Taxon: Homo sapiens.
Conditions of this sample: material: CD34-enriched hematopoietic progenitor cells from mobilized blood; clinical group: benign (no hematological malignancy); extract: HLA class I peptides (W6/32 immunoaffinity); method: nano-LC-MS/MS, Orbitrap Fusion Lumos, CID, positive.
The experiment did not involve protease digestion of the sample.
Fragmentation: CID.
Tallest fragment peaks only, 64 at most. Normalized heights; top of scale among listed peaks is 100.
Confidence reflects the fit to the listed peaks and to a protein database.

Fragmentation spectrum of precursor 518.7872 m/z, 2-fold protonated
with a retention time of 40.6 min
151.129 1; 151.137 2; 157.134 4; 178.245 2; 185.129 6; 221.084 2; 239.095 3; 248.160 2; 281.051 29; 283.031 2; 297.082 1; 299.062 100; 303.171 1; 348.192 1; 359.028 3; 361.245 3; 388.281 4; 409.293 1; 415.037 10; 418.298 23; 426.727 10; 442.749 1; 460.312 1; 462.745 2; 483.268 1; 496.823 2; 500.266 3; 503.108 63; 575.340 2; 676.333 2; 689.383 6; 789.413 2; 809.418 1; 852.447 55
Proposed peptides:
- AIYNDVLTK (99%)
Modified residues: none
Elemental formula: C47H77N11O15
Precursor error: -0.2 ppm
Share of listed intensity explained: 27%
Cleavages seen: 7 of 8
Protein: Transcriptional regulator ATRX (ATRX, P46100)
Organism: Homo sapiens
Observed mass: 1035.560 Da
Identified fragments: a2 157.134, b2 185.129, y2 248.160, b3 348.192, y3 361.245, y7^2+ 426.727, y4 460.312, y8^2+ 483.268, y5 575.340, b6 676.333, y6 689.383, b7 789.413, y7 852.447